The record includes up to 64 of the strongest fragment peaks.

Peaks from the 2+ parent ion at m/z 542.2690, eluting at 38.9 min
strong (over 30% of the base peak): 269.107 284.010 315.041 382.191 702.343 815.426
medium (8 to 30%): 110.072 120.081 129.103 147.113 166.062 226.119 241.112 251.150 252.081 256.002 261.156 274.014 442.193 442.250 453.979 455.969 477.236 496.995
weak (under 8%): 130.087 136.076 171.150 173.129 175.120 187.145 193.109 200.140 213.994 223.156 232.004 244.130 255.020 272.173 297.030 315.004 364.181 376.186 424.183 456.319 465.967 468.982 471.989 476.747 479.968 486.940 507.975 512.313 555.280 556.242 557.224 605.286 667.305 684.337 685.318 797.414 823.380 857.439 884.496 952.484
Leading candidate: MHLPQTDNK
ID confidence: 99%
Modifications: none
Formula: C45H74N14O15S
Monoisotopic mass: 1082.5179 Da
Precursor error: +5.1 ppm
Intensity explained: 61%
Bonds covered: 8 of 8
Peak assignments: 147.113 = y1; 261.156 = y2; 376.186 = y3; 477.236 = y4; 605.286 = y5; 702.343 = y6; 815.426 = y7; 952.484 = y8; 476.747 = y8^2; 269.107 = b2; 382.191 = b3; 823.380 = b7; 129.103 = y1-H2O; 130.087 = y1-NH3; 244.130 = y2-NH3; 684.337 = y6-H2O; 685.318 = y6-NH3; 797.414 = y7-H2O; 364.181 = b3-H2O; 241.112 = a2; 223.156 = HL-CO internal; 226.119 = PQ internal; 251.150 = HL internal; 442.193 = PQTD internal; 556.242 = PQTDN internal; 110.072 = H immonium

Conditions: Taxon: Homo sapiens. Fragmented using HCD.